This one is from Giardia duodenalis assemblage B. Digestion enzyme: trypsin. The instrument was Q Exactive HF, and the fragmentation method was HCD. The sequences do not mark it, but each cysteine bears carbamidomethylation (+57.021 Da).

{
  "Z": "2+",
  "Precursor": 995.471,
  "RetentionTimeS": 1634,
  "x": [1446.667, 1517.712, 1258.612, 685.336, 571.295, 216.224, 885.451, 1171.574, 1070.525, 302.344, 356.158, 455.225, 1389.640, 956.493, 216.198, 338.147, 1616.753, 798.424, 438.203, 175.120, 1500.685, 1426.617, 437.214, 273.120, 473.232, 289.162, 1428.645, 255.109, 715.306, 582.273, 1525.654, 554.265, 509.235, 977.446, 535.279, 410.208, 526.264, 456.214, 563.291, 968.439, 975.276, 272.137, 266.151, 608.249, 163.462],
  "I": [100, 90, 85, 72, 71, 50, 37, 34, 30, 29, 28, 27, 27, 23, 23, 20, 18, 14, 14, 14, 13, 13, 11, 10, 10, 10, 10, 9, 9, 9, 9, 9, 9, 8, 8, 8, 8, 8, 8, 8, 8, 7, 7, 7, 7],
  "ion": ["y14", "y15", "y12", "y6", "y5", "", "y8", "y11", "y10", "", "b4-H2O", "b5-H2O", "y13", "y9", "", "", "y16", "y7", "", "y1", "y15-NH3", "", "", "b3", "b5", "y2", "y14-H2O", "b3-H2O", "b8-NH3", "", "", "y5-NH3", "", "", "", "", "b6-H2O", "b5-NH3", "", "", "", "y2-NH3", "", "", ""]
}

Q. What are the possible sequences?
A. GNTTVAGMSTNASINPNANR
How sure: almost certain